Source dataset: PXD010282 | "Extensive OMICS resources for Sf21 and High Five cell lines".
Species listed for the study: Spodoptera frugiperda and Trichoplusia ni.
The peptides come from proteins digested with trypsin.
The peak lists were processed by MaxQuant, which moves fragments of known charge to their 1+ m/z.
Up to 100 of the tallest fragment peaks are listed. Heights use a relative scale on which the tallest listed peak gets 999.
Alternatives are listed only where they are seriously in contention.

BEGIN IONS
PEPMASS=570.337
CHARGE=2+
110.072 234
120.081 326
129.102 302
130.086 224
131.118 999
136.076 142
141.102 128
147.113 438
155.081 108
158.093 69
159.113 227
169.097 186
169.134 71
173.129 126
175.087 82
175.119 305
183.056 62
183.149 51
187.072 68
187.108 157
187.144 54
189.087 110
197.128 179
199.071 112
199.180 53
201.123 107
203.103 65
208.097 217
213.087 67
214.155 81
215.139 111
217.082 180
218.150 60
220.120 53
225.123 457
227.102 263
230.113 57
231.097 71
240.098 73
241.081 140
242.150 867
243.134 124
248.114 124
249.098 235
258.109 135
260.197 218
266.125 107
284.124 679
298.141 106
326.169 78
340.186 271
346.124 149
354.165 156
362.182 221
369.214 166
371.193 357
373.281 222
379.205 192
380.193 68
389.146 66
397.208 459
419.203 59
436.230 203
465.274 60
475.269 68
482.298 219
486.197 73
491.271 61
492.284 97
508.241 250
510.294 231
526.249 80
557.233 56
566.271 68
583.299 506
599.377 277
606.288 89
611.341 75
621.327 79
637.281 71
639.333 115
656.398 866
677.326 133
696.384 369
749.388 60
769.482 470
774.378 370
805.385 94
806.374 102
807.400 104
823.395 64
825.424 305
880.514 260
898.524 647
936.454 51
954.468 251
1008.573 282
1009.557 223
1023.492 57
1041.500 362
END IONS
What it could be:
#1 LQEIGPELIK (0.99)
Mods: none; Calculated monoisotopic mass: 1138.6598 Da; Intensity explained: 40%; Cleavages seen: 7 of 9; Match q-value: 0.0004; Neutral mass: 1138.659 Da
Peak labels: 129.102: y1-H2O, 130.086: y1-NH3, 147.113: y1, 214.155: a2, 225.123: b2-NH3, 242.150: b2, 260.197: y2, 284.124: internal-GPE, 340.186: internal-PEL, 354.165: b3-NH3, 371.193: b3, 373.281: y3, 397.208: internal-EIGP, 599.377: y5, 621.327: b6-NH3, 656.398: y6, 749.388: b7-H2O, 769.482: y7, 880.514: y8-H2O, 898.524: y8, 1008.573: y9-H2O, 1009.557: y9-NH3